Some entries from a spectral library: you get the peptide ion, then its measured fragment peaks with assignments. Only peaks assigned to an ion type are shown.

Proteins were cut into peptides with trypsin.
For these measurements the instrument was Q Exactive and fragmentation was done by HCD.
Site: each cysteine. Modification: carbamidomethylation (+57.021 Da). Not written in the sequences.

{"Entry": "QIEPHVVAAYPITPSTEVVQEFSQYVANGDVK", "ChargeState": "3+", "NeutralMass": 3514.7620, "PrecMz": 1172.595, "moz": [246.181, 312.192, 415.182, 418.230, 514.252, 532.273, 603.311, 613.318, 687.344, 702.377, 704.370, 803.440, 857.454, 865.444, 874.477, 928.491, 945.516, 1080.528, 1091.555, 1108.580, 1227.601, 1301.693, 1318.716, 1356.644, 1357.645, 1401.753, 1402.746, 1419.763, 1467.683, 1484.699, 1485.703, 1583.768, 1584.771], "int": [29, 34, 39, 27, 30, 25, 69, 14, 13, 30, 22, 14, 13, 27, 14, 24, 33, 27, 32, 100, 35, 13, 20, 23, 27, 19, 30, 39, 16, 29, 31, 33, 39], "label": ["y2", "PIT internal", "PSTE internal", "y4", "PSTEV internal", "y5", "y6", "PSTEVV internal", "b6-NH3", "y7", "b6", "b7", "b8-NH3", "y8", "b8", "b9-NH3", "b9", "y10", "b10-NH3", "b10", "y11", "b12-NH3", "b12", "y12", "y12 13C", "b13-H2O", "b13-NH3", "b13", "y13-NH3", "y13", "y13 13C", "y14", "y14 13C"]}
P(correct): 99%

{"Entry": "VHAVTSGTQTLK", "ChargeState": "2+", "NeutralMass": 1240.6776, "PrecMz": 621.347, "moz": [86.097, 110.072, 129.102, 130.086, 147.113, 181.108, 189.087, 209.103, 209.139, 237.134, 260.196, 290.161, 308.171, 361.244, 407.240, 571.812, 647.372, 734.404, 835.452, 934.520, 987.544, 1005.557], "int": [34, 44, 16, 8, 14, 5, 3, 21, 24, 100, 5, 6, 50, 6, 7, 28, 4, 8, 23, 23, 4, 50], "label": ["imm. L/I", "imm. H", "y1-H2O", "y1-NH3", "y1", "HA-CO internal", "TS internal", "HA internal", "a2", "b2", "y2", "b3-H2O", "b3", "y3", "b4", "y11^2+", "y6", "y7", "y8", "y9", "y10-H2O", "y10"]}
P(correct): 99%